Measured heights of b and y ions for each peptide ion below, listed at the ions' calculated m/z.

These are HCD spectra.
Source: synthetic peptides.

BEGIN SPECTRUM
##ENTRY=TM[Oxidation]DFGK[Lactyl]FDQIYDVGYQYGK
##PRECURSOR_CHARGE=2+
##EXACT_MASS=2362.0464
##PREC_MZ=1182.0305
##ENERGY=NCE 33
715.341   1.00 y6
147.113   0.78 y1
1092.500   0.73 y9
367.198   0.68 y3
204.134   0.60 y2
364.117   0.54 b3
658.320   0.49 y5
249.090   0.44 b2
END SPECTRUM

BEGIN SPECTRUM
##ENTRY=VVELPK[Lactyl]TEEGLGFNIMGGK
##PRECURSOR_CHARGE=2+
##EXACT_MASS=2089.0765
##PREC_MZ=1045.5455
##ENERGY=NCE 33
199.144   1.00 b2
328.187   0.86 b3
261.156   0.42 y3
825.414   0.38 y15^2
1649.820   0.38 y15
147.113   0.36 y1
392.196   0.35 y4
823.413   0.27 y8
993.519   0.24 y10
204.134   0.19 y2
619.323   0.18 y6
1352.651   0.14 y13
END SPECTRUM

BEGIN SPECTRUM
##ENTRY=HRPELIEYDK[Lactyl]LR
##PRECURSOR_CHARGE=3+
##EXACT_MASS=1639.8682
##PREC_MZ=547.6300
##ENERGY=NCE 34
288.203   1.00 y2
633.347   0.47 b5
766.409   0.38 y5
895.452   0.38 y6
175.119   0.38 y1
520.263   0.22 b4
603.346   0.22 y4
317.177   0.20 b5^2
488.319   0.17 y3
260.635   0.13 b4^2
746.431   0.10 b6
438.240   0.08 b7^2
875.473   0.08 b7
373.719   0.08 b6^2
294.167   0.07 b2
1008.536   0.07 y7
302.177   0.01 y4^2
577.285   0.01 b9^2
383.708   0.01 y5^2
752.412   0.01 y11^2
1153.564   0.01 b9
147.587   0.01 b2^2
END SPECTRUM

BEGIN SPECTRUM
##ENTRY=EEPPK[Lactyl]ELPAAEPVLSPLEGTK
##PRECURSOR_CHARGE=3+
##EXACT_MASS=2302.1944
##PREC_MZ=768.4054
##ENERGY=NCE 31
520.803   1.00 y10^2
731.393   0.78 y7
1040.599   0.74 y10
844.477   0.51 y8
644.361   0.49 y6
895.441   0.33 b7
147.113   0.30 y1
943.546   0.21 y9
322.684   0.20 y6^2
305.182   0.20 y3
472.277   0.19 y9^2
259.092   0.18 b2
782.357   0.17 b6
434.225   0.11 y4
1263.610   0.10 b11
1169.641   0.09 y11
391.682   0.07 b6^2
1134.568   0.06 b10
632.309   0.05 b11^2
1023.062   0.04 y19^2
1087.583   0.04 y20^2
974.536   0.03 y18^2
730.369   0.03 b13^2
653.314   0.02 b5
356.145   0.02 b3
327.161   0.02 b5^2
704.888   0.01 y14^2
END SPECTRUM